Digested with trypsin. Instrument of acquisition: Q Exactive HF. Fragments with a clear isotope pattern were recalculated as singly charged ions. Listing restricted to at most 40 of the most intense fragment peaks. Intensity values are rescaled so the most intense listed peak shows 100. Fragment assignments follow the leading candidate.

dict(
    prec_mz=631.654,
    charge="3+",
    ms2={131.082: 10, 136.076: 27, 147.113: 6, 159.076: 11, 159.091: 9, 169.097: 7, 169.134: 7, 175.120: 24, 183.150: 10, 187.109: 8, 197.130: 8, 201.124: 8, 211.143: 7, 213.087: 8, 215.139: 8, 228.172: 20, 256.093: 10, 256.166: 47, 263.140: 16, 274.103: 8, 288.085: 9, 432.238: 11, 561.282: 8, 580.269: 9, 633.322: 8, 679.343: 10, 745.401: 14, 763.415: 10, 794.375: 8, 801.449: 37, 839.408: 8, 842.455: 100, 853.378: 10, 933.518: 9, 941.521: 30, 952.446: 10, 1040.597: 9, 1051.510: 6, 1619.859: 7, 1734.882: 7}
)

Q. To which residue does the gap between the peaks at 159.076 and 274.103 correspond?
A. Gap: 115.027 | Match: aspartate (D) | Residue mass: 115.027

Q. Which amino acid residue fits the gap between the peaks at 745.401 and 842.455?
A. The gap comes to 97.054. The residue that fits is proline (P), residue mass 97.053.

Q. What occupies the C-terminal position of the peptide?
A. Arginine (R)

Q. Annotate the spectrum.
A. a2 at 131.082 | b2 at 159.076 | W immonium at 159.091 | int VP-CO at 169.134 | y1 at 175.120 | int PL-CO at 183.150 | int VP at 197.130 | int PL at 211.143 | b3-H2O at 256.093 | b3 at 274.103 | y3 at 432.238 | y4 at 561.282 | y6 at 745.401 | y7 at 842.455 | b8 at 853.378 | y8 at 941.521 | b9 at 952.446 | y9 at 1040.597 | b10 at 1051.510 | y14 at 1619.859 | y15 at 1734.882

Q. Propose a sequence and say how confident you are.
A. ASDVDIDHVVPLAEAWR
Posterior probability: 0.99

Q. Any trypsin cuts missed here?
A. No missed sites.

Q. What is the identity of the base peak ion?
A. m/z 842.455 is labelled y7, which refers to the last 7 residues (PLAEAWR), charge 1+.